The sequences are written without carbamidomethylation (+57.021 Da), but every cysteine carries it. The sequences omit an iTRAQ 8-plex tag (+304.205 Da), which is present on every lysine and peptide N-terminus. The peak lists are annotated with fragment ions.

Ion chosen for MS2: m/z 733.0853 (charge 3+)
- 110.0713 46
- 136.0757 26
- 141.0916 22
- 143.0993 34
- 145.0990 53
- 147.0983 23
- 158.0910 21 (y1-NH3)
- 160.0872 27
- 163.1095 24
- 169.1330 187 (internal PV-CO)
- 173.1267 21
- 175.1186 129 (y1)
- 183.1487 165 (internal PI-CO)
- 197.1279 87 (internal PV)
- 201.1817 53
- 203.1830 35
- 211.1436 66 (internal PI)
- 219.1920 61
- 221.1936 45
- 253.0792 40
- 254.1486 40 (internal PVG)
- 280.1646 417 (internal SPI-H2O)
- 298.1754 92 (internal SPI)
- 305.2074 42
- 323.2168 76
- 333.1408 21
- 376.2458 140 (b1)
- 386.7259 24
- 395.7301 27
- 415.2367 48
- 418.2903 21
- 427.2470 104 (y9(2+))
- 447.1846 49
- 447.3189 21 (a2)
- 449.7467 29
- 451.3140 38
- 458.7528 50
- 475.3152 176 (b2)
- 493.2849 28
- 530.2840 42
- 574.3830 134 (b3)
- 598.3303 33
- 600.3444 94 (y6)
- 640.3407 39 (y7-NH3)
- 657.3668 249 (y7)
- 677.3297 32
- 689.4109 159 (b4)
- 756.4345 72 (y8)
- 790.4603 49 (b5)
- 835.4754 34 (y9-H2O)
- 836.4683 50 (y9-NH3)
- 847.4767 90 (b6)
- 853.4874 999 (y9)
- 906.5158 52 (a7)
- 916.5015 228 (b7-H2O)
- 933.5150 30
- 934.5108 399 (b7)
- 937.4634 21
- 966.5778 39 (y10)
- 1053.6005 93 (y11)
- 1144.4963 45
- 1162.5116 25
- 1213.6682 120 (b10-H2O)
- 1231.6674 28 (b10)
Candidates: {"AVVDTGSPISIPVGPGTLGR": "secure"}
PTMs: only the fixed ones; Chemical formula: C90[13C]7H165N26[15N]O30; Monoisotopic mass: 2196.2421 Da; Error: -3.6 ppm; Explained intensity: 79%; Bonds covered: 14 of 19; Termini: one end was not made by the enzyme; Stretches of unproven order: P8-I9, P15-G19

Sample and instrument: The biological material was derived from Penaeus vannamei. Conditions of this sample: material: hepatopancreas; treatment: white spot syndrome virus infection; time: 12 h post infection. Enzymatic digestion was performed using trypsin. The instrument in this experiment was Q Exactive HF.